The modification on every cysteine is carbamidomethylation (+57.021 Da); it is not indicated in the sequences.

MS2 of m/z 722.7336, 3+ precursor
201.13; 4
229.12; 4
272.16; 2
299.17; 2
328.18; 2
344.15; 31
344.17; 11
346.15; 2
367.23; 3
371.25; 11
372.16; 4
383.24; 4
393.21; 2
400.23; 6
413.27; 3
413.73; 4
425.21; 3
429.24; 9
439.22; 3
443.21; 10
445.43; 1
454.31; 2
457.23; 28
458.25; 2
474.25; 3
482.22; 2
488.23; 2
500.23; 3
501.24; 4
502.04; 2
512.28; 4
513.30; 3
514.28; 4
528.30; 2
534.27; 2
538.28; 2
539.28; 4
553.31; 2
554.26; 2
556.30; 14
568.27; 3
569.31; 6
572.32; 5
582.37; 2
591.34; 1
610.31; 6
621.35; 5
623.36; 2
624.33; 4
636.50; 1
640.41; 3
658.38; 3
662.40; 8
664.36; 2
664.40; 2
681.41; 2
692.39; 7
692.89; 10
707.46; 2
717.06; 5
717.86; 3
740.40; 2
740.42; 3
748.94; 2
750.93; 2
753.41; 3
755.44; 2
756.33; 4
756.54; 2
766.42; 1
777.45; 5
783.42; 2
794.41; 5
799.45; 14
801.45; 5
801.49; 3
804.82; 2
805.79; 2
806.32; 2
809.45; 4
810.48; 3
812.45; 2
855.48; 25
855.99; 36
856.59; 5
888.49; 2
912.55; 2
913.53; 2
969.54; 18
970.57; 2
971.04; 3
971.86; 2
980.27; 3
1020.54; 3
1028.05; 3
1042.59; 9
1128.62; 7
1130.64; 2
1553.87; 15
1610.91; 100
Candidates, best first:
  IDDLVGGLAALSELHAFK(fo)LR (70%)
  something unlisted (30%)
Observed mass: 2165.179 Da
Peak annotations:
m/z 1610.91: y15
m/z 344.15: b3
m/z 457.23: b4
m/z 855.48: y16(2+)
m/z 969.54: y18(2+)
m/z 1553.87: y14
m/z 556.30: b5
m/z 799.45: y6
m/z 692.89: y12(2+) iso1
m/z 429.24: a4
m/z 662.40: y5
m/z 692.39: y12(2+)
m/z 1128.62: y9
m/z 400.23: y6(2+)
m/z 777.45: y14(2+)
m/z 717.06: precursor-NH3(3+)
m/z 621.35: y10(2+)
m/z 201.13: a2
m/z 229.12: b2
m/z 740.42: y13-NH3(2+)
m/z 439.22: b4-H2O
m/z 272.16: int. ALS
m/z 748.94: y13(2+)
m/z 538.28: b5-H2O
m/z 528.30: a5
m/z 912.55: y7
m/z 783.42: b8

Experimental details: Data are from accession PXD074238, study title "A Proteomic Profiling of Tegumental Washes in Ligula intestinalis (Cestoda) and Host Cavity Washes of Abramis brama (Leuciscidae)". Recorded for this sample: extract: PBS wash with protease inhibitors. Proteolytic enzyme: trypsin. The mass spectrometer was timsTOF Pro.